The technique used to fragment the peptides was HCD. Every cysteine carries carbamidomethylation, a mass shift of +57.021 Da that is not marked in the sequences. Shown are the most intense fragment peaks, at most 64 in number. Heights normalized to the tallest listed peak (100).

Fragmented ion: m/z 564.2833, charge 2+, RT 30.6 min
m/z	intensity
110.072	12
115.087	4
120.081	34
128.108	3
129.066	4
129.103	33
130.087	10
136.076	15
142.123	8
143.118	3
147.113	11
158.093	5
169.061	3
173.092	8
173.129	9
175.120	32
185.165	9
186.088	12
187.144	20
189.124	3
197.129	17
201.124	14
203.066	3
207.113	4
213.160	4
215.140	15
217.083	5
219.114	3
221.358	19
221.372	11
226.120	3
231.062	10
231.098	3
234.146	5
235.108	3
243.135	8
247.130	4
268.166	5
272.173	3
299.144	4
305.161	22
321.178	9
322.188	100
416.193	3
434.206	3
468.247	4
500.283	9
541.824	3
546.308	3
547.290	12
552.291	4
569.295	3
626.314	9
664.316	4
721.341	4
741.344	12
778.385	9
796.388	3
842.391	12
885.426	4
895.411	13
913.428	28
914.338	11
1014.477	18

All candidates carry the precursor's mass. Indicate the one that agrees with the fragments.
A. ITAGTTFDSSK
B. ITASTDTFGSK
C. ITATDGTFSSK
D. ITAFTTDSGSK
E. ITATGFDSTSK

Candidate C.

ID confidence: confident
Interpreted peaks: Imm-F 120.081; y1-H2O 129.103; y1-NH3 130.087; y1 147.113; a2 187.144; b2-H2O 197.129; b2 215.140; y2 234.146; b3-H2O 268.166; y3 321.178; y4 468.247; y5 569.295; y6 626.314; y7 741.344; y8 842.391; y9-H2O 895.411; y9 913.428; y10 1014.477